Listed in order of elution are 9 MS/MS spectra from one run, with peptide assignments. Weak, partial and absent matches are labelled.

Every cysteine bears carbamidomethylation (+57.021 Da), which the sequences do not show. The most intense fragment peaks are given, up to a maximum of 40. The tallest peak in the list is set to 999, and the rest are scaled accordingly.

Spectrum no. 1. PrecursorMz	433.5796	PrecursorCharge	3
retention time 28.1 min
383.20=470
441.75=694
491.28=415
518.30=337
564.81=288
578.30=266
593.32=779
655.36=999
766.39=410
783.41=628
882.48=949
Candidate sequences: no peptide assigned

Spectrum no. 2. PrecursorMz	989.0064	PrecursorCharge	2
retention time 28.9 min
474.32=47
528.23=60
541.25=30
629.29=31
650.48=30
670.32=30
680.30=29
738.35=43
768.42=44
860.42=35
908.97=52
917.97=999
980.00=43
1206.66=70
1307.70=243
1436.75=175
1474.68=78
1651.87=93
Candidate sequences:
#1 AAPSDVETSSKDESVLITK (0.90)
Fragment ions: 474.32: y4, 528.23: int. PSDVE, 541.25: b6, 670.32: b7, 768.42: y14²⁺, 860.42: y16-H2O²⁺, 908.97: y17-H2O²⁺, 917.97: y17²⁺, 980.00: prec-H2O²⁺, 1206.66: y11, 1307.70: y12, 1436.75: y13

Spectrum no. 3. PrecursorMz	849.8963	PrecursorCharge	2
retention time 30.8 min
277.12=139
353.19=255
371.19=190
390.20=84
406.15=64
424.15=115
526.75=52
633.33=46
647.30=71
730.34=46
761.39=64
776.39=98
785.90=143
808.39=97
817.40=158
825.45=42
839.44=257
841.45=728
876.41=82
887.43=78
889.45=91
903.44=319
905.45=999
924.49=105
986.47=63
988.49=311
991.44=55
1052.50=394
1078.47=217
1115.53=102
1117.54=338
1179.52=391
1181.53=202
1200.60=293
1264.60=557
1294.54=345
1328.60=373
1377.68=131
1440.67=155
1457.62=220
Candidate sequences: unassigned

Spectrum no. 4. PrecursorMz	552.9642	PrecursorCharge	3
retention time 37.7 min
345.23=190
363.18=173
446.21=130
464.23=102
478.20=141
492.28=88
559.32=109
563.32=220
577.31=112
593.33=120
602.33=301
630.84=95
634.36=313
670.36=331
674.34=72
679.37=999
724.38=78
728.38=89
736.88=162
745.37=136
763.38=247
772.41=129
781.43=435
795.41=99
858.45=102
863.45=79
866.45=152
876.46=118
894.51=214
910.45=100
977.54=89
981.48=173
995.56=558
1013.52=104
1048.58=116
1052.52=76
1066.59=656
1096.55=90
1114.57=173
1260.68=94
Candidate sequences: none found

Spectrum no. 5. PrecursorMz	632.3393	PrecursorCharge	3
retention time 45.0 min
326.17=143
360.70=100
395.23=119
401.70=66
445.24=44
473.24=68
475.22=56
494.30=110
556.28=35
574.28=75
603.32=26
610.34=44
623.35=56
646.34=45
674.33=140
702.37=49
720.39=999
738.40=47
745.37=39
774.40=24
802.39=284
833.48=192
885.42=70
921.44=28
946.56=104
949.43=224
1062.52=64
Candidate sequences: no confident match
Seems to contain ions of: WAM[+15.9949]LGVAGM[+15.9949]LLPEVFTK, charge 3, m/z 632.33; its peaks: 395.23: y3, 494.30: y4, 674.33: b6, 720.39: y6, 745.37: b7, 802.39: b8, 833.48: y7, 946.56: y8, 949.43: b9

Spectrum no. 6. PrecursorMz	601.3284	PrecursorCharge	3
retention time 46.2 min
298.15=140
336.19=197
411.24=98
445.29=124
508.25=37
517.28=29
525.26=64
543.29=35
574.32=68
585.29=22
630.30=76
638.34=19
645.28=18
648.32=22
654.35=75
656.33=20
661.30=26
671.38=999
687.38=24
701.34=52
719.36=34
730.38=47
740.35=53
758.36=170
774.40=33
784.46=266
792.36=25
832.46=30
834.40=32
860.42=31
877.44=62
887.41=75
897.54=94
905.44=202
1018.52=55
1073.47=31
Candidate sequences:
#1 WAMLGAAGFIIPEALNK (0.90)
Fragment ions: 336.19: y6²⁺, 574.32: y5, 630.30: b6, 654.35: y6-NH3, 671.38: y6, 701.34: b7, 730.38: a8, 740.35: b8-H2O, 758.36: b8, 784.46: y7, 877.44: a9, 887.41: b9-H2O, 897.54: y8, 905.44: b9, 1018.52: b10

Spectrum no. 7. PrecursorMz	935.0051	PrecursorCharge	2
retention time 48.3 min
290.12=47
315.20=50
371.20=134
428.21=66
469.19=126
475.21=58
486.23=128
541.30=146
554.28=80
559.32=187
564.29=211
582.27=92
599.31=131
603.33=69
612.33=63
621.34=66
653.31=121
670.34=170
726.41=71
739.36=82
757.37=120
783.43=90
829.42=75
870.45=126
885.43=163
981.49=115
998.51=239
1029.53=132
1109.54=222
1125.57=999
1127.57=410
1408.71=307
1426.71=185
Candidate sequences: none found

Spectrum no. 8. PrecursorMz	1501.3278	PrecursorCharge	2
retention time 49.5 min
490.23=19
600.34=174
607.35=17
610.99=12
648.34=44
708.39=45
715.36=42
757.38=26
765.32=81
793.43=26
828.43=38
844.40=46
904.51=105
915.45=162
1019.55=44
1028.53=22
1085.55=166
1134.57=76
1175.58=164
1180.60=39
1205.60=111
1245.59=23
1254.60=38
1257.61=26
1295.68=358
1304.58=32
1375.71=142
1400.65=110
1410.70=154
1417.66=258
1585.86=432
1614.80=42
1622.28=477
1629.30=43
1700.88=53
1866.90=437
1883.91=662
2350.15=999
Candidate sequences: no peptide assigned

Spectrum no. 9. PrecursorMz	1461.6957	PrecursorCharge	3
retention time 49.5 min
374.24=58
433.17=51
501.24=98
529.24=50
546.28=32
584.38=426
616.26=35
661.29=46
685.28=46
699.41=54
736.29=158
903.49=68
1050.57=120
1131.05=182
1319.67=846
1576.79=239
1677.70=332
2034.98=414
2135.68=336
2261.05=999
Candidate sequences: not identified

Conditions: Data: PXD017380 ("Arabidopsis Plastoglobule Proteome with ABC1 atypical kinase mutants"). Sample source (organism): Arabidopsis thaliana. Protein digestion was performed with trypsin. Mass spectrometer: Q Exactive.